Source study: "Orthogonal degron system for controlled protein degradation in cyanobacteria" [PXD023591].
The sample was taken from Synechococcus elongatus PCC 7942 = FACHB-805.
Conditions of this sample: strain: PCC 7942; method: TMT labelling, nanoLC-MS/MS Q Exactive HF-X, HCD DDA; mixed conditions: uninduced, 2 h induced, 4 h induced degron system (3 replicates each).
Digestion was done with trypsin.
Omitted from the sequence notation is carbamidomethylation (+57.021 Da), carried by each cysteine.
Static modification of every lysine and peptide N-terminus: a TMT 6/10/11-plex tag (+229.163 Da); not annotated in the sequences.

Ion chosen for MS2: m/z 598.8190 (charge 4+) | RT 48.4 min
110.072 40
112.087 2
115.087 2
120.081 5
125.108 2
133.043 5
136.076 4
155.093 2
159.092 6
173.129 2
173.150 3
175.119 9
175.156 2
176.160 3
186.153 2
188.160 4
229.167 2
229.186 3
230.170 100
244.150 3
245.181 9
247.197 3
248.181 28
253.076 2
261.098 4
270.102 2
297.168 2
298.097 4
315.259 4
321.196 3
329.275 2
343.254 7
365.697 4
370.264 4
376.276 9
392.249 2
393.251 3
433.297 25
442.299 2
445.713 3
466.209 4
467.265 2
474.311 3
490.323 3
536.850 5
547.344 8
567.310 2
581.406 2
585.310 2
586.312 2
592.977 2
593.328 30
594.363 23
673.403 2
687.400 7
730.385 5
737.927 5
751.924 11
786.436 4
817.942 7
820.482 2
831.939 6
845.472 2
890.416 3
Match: IFGPAKDWECHCGK
Chance of being right: 99%
Mods: only the fixed ones
Calculated mass: 2391.2436 Da
Error: +1.4 ppm
Stretches of unproven order: P4-K6
Explained peaks:
  230.170 tag ion
  110.072 imm H
  593.328 y3
  433.297 y2
  594.363 b7++
  751.924 b9++
  376.276 y1
  547.344 b3
  687.400 b8++
  343.254 b1
  831.939 b10++
  159.092 imm W
  133.043 imm C(cam)
  730.385 y4
  120.081 imm F
  536.850 b6++
  365.697 y4++
  315.259 a1
  298.097 CH internal
  490.323 b2
  445.713 y5++
  890.416 y5
  297.168 y3++
  270.102 CH-CO internal